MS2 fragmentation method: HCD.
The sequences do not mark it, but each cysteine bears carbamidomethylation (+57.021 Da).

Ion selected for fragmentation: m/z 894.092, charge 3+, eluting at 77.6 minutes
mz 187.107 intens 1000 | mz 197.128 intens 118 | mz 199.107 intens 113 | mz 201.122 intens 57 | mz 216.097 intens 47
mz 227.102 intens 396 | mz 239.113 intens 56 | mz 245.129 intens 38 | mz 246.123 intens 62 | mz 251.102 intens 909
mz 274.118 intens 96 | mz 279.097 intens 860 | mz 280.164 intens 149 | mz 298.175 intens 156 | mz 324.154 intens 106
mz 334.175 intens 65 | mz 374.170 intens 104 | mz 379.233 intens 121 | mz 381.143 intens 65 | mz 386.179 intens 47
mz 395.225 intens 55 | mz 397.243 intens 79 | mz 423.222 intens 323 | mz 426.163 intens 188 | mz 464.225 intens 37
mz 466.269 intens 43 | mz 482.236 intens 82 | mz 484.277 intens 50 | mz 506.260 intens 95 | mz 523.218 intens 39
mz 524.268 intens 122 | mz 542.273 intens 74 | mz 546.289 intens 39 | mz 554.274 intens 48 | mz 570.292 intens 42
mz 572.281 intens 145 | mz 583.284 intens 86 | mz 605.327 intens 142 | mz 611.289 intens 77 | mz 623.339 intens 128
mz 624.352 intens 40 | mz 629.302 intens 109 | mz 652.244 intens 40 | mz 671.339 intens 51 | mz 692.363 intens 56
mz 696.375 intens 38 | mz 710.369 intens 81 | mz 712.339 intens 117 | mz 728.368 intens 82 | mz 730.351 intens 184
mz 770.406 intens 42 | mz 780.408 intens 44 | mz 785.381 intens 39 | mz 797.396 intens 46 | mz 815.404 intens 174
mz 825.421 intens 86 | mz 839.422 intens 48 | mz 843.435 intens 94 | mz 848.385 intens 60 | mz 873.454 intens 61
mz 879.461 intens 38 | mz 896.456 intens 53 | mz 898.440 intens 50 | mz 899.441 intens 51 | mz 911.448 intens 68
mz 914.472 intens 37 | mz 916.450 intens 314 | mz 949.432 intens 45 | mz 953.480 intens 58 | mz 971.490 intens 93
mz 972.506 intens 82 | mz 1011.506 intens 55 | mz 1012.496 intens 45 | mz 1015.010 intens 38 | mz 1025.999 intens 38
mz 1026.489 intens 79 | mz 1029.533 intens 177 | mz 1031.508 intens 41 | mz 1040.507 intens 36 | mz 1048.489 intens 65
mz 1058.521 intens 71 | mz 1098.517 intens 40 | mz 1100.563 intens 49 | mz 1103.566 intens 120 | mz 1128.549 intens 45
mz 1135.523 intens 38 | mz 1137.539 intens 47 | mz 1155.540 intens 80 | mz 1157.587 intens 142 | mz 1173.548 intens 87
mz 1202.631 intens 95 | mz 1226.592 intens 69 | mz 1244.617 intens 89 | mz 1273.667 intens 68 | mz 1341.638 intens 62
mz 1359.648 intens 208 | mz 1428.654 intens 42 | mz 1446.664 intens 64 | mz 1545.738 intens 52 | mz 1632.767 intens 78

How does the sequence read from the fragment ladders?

The precursor ion at m/z 894.092 carries charge 3+, so its neutral mass is 2679.254 Da.

y series, C-terminal residue first, counted from water plus a proton (19.018):
y2 187.107: +168.089 = a gap that fits A + P (order open)
y3 334.175: +147.068 = F
y5 572.281: +238.106 = a gap that fits H + T (order open)
y6 671.339: +99.058 = V
y7 728.368: +57.029 = G
y8 815.404: +87.036 = S
y9 916.450: +101.046 = T
y10 1029.533: +113.083 = L/I
y11 1100.563: +71.030 = A
y12 1157.587: +57.024 = G
y13 1244.617: +87.030 = S
y14 1359.648: +115.031 = possibly D
y15 1545.738: +186.090 = W
y16 1632.767: +87.029 = S
From the last y ion to the intact peptide (MH+): 1047.49 = a gap of unknown composition

b ions: N-terminus first, starting mass one proton (1.007):
b2 279.097: +278.090 = a gap that fits D + Y, or F + M, or M + M(+15.99) (order open)
b3 426.163: +147.066 = F
b4 523.218: +97.055 = P
b(n) 848.385: +325.167 = a gap of unknown composition
b(n) 949.432: +101.047 = T
b(n) 1048.489: +99.057 = V
b(n) 1135.523: +87.034 = S

Partial sequence: {278.090}FP{325.167}TVSW{115.031}SGALTSGV{238.106}F{168.089}. L is written for L/I.

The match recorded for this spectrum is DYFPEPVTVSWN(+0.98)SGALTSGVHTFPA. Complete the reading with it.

DY accounts for the 278.090 gap (calc. 278.090).
EPV accounts for the 325.167 gap (calc. 325.164).
N(+0.98) accounts for the 115.031 gap (calc. 115.027).
HT accounts for the 238.106 gap (calc. 238.107).
PA accounts for the 168.089 gap (calc. 168.090).
The whole peptide comes to 2679.249 Da, against 2679.254 measured.

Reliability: very high
Annotation: 187.11 (y2), 251.10 (a2), 279.10 (b2), 227.10 (internal-PE), 423.22 (internal-PEPV), 916.45 (y9), 1359.65 (y14), 426.16 (b3), 1029.53 (y10), 815.40 (y8), 298.18 (internal-PVT), 280.16 (internal-PVT-H2O), 572.28 (y5), 1157.59 (y12), 623.34 (internal-PEPVTV), 524.27 (internal-PEPVT), 197.13 (internal-PV), 199.11 (internal-PE-CO), 324.15 (internal-PEP), 374.17 (internal-FPE), 274.12 (internal-SW), 506.26 (y10-H2O++), 1244.62 (y13), 728.37 (y7), 710.37 (y7-H2O), 397.24 (internal-PVTV), 1632.77 (y16), 1226.59 (y13-H2O), 334.18 (y3), 1048.49 (b9), 1341.64 (y14-H2O), 246.12 (internal-SW-CO), 848.39 (b7), 201.12 (internal-VT), 239.11 (internal-HT), 1011.51 (y10-H2O), 1545.74 (y15), 671.34 (y6), 899.44 (y9-H2O isotope), 898.44 (y9-H2O), 484.28 (internal-PVTVS), 1100.56 (y11), 554.27 (y5-H2O), 386.18 (internal-HTF), 216.10 (internal-SGA), 797.40 (y8-H2O), 949.43 (b8), 570.29 (y12-H2O++), 523.22 (b4), 1135.52 (b10), 245.13 (internal-FP), 1015.01 (y20++)